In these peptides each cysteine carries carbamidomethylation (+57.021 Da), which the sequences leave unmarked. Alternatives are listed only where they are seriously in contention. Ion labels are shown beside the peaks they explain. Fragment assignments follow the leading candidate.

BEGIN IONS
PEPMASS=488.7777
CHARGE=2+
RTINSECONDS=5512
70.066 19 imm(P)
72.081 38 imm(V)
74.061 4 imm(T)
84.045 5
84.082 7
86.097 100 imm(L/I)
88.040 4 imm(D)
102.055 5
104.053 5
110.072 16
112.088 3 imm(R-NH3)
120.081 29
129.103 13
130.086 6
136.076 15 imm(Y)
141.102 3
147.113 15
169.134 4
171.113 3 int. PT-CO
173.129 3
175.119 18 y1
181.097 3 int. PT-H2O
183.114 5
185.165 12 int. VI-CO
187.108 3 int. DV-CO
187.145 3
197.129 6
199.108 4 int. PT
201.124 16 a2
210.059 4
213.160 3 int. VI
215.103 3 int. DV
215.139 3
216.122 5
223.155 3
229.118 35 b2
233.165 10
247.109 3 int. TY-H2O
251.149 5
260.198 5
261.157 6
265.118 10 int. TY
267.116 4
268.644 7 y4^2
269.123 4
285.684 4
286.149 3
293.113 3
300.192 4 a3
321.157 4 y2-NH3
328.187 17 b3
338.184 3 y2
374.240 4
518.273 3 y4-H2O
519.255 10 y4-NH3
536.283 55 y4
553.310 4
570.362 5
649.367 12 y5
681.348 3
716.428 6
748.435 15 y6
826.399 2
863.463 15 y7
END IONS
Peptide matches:
#1 IDVIPTYR (almost certain)
PTMs: none
Explained intensity: 68%
Bonds covered: 6 of 7
Species: Caenorhabditis elegans
Observed mass: 975.541 Da
Residues whose order the peaks leave open: P5-T6

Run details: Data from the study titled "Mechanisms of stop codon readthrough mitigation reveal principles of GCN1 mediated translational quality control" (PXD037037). Organisms in this study: Caenorhabditis elegans and Homo sapiens. Proteins were digested with trypsin. Spectra from Q Exactive HF, fragmentation method HCD.